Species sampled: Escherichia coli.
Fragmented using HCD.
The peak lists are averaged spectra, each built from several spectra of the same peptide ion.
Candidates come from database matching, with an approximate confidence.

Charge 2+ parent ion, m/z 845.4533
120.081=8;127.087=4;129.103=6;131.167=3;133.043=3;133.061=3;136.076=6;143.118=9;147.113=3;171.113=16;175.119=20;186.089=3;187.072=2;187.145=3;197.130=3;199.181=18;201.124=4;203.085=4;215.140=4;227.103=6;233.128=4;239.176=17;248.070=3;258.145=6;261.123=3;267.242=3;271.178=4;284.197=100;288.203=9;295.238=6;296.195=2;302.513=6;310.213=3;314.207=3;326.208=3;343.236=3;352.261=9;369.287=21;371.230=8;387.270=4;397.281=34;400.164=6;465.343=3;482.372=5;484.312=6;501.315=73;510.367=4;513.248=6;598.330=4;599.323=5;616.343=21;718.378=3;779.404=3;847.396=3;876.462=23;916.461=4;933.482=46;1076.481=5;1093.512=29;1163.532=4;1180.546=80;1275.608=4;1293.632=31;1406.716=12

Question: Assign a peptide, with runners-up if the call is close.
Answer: GLILLSC(+57.02)GPYN(+0.98)NVLR (confidence 0.90) or GLILLSC(+57.02)GPYNN(+0.98)VLR (confidence 0.05)
These differ only in where the modification sits.

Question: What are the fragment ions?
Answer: b3 = 284.197 | y10 = 1180.546 | y4 = 501.315 | y8 = 933.482 | b4 = 397.281 | y11 = 1293.632 | y9 = 1093.512 | y7 = 876.462 | y5 = 616.343 | a4 = 369.287 | y1 = 175.119 | b2 = 171.113 | y12 = 1406.716 | y2 = 288.203 | a2 = 143.118 | imm(Y) = 136.076 | a5 = 482.372 | y9-NH3 = 1076.481 | y5-NH3 = 599.323 | int. LS = 201.124 | b5 = 510.367 | y3 = 387.270 | int. PY-CO = 233.128 | y2-NH3 = 271.178 | y11-H2O = 1275.608 | y8-NH3 = 916.461 | int. LLS = 314.207 | int. PY = 261.123 | y6 = 779.404 | imm(C(cam)) = 133.043 | int. SC(+57.02) = 248.070 | int. LLS-H2O = 296.195

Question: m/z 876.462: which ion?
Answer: The ion y7 accounts for m/z 876.462: the last 7 residues (PYNNVLR), charge 1+.

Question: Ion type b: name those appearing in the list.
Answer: b2, b3, b4 and b5.

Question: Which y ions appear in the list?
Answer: y1, y2, y3, y4, y5, y6, y7, y8, y9, y10, y11 and y12.